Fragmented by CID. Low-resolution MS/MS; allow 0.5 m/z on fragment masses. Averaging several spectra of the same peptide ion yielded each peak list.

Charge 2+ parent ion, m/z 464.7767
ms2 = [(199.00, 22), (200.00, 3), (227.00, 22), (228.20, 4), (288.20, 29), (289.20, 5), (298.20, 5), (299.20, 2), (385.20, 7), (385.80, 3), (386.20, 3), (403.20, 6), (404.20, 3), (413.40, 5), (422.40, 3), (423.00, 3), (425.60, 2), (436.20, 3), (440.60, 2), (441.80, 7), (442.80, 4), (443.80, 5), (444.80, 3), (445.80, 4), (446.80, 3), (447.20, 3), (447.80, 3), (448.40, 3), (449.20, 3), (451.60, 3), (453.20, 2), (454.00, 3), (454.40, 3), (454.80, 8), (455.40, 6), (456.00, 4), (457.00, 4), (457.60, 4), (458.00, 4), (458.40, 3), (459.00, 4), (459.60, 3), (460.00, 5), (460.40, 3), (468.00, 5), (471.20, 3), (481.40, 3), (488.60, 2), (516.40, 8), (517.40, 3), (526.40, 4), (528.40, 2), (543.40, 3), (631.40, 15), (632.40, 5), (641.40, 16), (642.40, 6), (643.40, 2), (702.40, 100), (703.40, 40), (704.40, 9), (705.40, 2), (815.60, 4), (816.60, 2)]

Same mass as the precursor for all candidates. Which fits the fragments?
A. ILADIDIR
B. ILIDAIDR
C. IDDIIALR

A, ILADIDIR. A count of matched b and y ions gives 11 for A, 6 for B and 4 for C.

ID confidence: confident, 99%
Peaks accounted for:
288.20 y2
298.20 b3
403.20 y3
516.40 y4
517.40 y4 iso1
526.40 b5
631.40 y5
632.40 y5 iso1
641.40 b6
642.40 b6 iso1
702.40 y6
703.40 y6 iso1
815.60 y7
816.60 y7 iso1